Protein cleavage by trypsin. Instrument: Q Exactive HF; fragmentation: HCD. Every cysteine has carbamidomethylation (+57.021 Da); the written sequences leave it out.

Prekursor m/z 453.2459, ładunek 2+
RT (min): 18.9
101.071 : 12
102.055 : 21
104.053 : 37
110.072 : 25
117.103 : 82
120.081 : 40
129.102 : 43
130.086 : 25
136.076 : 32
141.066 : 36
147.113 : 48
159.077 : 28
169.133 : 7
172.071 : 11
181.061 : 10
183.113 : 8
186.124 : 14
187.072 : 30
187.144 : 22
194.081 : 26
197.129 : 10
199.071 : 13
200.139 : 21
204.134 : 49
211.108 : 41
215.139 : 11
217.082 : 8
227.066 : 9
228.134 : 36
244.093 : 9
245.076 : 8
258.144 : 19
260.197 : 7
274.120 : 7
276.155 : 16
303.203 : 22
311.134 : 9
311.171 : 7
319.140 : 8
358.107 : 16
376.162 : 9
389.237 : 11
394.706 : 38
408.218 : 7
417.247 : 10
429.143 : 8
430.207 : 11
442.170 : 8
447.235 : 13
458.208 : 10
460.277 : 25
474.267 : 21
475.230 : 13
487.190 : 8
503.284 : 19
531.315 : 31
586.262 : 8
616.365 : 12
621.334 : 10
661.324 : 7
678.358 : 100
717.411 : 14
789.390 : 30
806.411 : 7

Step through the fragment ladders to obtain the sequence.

For the precursor at m/z 453.2459 in charge state 2+, the neutral mass is 904.477 Da.

Reading from the C-terminal end, the y series starts at water plus a proton (19.018):
y1 147.113: +128.095 = K
y2 204.134: +57.021 = G
y3 303.203: +99.069 = V
y4 417.247: +114.044 = N
y5 474.267: +57.020 = G
y6 621.334: +147.067 = F
y7 678.358: +57.024 = G
y8 806.411: +128.053 = Q
Spacing between the final y ion and MH+: 99.07 = V

VQGFGNVGK is the matched peptide, and its calculated mass is 904.477 Da.

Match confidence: 99%
Labelled peaks:
101.071 Q immonium
120.081 F immonium
129.102 y1-H2O
130.086 y1-NH3
147.113 y1
186.124 y2-H2O
200.139 a2
204.134 y2
211.108 b2-NH3
228.134 b2
303.203 y3
311.171 y6^2+
319.140 internal FGN
376.162 internal GFGN
417.247 y4
474.267 y5
586.262 b6-NH3
621.334 y6
661.324 y7-NH3
678.358 y7
789.390 y8-NH3
806.411 y8